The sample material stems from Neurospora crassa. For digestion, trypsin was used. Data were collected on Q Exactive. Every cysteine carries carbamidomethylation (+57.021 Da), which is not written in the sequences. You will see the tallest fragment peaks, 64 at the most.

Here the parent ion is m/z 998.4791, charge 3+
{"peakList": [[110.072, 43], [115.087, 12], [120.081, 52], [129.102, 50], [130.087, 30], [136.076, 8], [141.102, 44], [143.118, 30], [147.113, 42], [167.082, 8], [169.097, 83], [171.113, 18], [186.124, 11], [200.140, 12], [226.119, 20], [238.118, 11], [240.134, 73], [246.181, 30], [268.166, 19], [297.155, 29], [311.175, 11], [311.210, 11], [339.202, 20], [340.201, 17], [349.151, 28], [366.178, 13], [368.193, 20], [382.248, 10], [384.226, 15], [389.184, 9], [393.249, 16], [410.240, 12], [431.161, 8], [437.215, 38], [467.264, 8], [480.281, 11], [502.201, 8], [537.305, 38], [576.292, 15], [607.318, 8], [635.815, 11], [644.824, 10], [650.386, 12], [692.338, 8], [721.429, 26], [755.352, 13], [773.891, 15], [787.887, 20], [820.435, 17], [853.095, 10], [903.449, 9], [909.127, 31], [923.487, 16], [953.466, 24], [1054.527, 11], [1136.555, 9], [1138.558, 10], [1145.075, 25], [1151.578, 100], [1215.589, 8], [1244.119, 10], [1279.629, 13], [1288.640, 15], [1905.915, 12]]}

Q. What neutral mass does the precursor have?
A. Using (m/z − 1.00728) × 3, the mass is 2992.415 Da.

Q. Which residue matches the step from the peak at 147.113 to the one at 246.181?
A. Subtraction gives 99.068, which matches the residue mass of valine (V) (99.068).

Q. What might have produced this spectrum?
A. VAPAAGAS[Phospho]PSAKPQYTQHPMSDAIGSFVK
Probability: 98%
Runners-up: n/a

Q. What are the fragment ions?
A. y11+ = 1151.58, internal AP = 169.10, internal APA = 240.13, imm. F = 120.08, y1-H2O+ = 129.10, internal AP-CO = 141.10, imm. H = 110.07, y1+ = 147.11, y5+ = 537.31, a2+ = 143.12, y1-NH3+ = 130.09, y2+ = 246.18, internal PAAG = 297.16, y7+ = 721.43, y21++ = 1145.08, y17++ = 953.47, b4+ = 339.20, internal PQ = 226.12, internal PAAGA = 368.19, b3+ = 268.17, b2+ = 171.11, y3+ = 393.25, y9+ = 923.49, internal PSAK = 384.23, y12+ = 1288.64, y11++ = 576.29, internal PQYTQH = 755.35, y17+ = 1905.92, y6+ = 650.39, b5+ = 410.24, internal AK = 200.14, y12-H2O++ = 635.82, y4+ = 480.28, a4+ = 311.21, y10+ = 1054.53, a5+ = 382.25, y12++ = 644.82, internal PQY = 389.18, y21-NH3++ = 1136.56, b8-H3PO4+ = 607.32, b6+ = 467.26, internal PMSDA = 502.20, internal PMSD = 431.16, imm. Y = 136.08

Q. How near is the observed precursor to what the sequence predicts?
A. With a calculated m/z of 998.4791, the error comes to 0.0 ppm.

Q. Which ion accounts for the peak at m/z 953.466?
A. For m/z 953.466, the assignment is y17++: the last 17 residues (PQYTQHPMSDAIGSFVK), charge 2+.

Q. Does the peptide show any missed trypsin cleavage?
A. The peptide contains none.